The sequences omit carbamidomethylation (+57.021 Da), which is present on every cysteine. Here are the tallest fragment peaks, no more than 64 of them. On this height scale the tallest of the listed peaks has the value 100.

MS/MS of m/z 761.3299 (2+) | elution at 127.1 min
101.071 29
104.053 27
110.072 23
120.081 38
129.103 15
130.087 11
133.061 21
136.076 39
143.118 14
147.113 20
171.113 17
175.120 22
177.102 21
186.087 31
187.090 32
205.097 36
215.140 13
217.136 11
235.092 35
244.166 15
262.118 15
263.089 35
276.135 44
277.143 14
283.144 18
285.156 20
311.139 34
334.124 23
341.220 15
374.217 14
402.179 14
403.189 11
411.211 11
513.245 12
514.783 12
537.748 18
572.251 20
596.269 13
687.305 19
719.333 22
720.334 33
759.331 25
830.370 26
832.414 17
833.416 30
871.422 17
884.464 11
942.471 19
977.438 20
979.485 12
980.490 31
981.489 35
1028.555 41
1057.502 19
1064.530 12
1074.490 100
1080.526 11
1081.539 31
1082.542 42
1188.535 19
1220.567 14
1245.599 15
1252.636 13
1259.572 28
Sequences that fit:
  MMANPFAYEEYR: high, 99%
PTMs: none | Molecular formula: C68H96N16O20S2 | Calculated mass: 1520.6428 Da | Error: +1.6 ppm | Bond coverage: 8 of 11 | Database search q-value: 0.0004 | Protein's organism: Gallus gallus | Neutral mass: 1520.645 Da | Residues the ladder does not order: E9-Y11
Marked peaks:
imm M 104.053
imm F 120.081
imm Y 136.076
y1+ 175.120
a2+ 235.092
b2+ 263.089
b3+ 334.124
y8++ 537.748
y4+ 596.269
y5+ 759.331
y6+ 830.370
y7+ 977.438
y8+ 1074.490
y9+ 1188.535
y10+ 1259.572

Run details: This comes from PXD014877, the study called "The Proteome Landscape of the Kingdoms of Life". Sample conditions: organism: Gallus gallus; fraction: high-pH fraction 7. Enzyme: trypsin. Acquisition details: instrument Q Exactive, fragmentation HCD.